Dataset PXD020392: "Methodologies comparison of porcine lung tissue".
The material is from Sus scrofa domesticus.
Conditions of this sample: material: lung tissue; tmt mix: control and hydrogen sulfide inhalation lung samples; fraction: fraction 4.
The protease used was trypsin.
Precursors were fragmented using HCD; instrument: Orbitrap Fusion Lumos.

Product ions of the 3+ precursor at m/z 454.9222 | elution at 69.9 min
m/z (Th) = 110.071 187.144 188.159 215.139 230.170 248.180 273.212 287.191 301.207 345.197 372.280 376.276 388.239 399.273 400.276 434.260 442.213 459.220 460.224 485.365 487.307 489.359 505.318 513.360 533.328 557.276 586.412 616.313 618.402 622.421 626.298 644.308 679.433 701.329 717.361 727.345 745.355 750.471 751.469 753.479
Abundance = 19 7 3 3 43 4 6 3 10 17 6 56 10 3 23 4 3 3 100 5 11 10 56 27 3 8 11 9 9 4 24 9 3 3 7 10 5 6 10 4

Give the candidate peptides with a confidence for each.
{"(+229.16)-DDPSTIEK(+229.16)": "99%"}

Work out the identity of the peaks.
460.224: b2
505.318: y2
376.276: y1
230.170: cleaved tag
626.298: b4-18
345.197: b1
487.307: y2-18
727.345: b5-18
618.402: y3
644.308: b4
616.313: a4
557.276: b3
187.144: internal TI-28
717.361: a5
745.355: b5
442.213: b2-18
215.139: internal TI

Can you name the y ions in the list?
y1, y2 and y3.

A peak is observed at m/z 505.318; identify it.
Assignment for m/z 505.318: y2, i.e. the last 2 residues (EK), charge 1+.

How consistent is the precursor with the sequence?
m/z calculated: 454.9221. Resulting error: +0.3 ppm.

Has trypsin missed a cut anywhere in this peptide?
No site was missed.